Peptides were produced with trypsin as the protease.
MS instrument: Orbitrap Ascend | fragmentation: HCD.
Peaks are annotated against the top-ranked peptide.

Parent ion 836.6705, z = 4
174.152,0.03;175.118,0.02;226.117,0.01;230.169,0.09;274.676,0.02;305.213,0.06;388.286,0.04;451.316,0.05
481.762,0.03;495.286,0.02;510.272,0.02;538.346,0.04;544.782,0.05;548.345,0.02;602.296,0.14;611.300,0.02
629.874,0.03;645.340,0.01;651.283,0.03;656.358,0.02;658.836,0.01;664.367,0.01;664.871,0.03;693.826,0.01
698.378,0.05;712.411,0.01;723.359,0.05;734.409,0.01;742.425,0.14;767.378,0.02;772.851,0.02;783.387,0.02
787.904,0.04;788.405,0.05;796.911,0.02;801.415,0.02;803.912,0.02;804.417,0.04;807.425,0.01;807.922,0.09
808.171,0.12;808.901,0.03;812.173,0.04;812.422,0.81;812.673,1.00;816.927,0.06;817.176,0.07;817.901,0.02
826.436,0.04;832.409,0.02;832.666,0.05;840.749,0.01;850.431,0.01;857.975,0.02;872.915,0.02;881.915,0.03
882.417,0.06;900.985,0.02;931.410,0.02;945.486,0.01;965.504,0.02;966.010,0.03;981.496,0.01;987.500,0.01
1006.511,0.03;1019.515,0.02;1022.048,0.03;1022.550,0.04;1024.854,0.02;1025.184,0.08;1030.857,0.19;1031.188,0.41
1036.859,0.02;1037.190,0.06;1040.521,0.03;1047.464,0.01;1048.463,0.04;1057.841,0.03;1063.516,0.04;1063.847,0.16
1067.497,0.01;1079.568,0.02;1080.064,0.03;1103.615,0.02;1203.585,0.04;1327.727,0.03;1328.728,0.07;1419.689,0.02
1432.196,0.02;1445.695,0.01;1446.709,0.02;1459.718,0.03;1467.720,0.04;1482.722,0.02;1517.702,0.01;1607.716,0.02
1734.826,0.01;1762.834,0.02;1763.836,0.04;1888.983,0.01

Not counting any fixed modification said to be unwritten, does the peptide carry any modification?
Yes, specifically a TMTpro tag on the N-terminus, phosphorylation on S8, a TMTpro tag on K17, carbamidomethylation on C19 and a TMTpro tag on K21.

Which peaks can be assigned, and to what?
451.316 → y1 +K[+304.2071]
538.346 → y2 +S
698.378 → y3 +C[+57.0215]
826.436 → y4 +Q
629.874 → y5++ +K[+304.2071]
742.425 → y7++ +PQ
495.286 → y7+++
900.985 → y10++ +STE
965.504 → y11++ +E
1022.048 → y12++ +I
1079.568 → y13++ +D
548.345 → b2 +[+304.2071]-SR
274.676 → b2++
481.762 → b6++
510.272 → b7++ +G
651.283 → b9++ +S[+79.9663]D
945.486 → b6-NH3
544.782 → b8-H3PO4++
1203.585 → b9-H3PO4
602.296 → b9-H3PO4++
658.836 → b10-H3PO4++
723.359 → b11-H3PO4++
1762.834 → b14-H3PO4
881.915 → b14-H3PO4++
812.173 → precursor-H3PO4++++
832.409 → precursor-NH3++++
305.213 → cleaved tag
832.666 → precursor-NH3++++ M+1
882.417 → b14-H3PO4++ M+1
966.010 → y11++ M+1
1022.550 → y12++ M+1
1080.064 → y13++ M+1
1763.836 → b14-H3PO4 M+1

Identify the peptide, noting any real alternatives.
[+304.2071]-SRPTSEGS[+79.9663]DIESTEPQK[+304.2071]QC[+57.0215]SK[+304.2071]
How sure: very strong, 98%
Other possibilities: none found

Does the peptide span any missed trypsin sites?
1 altogether: after K17.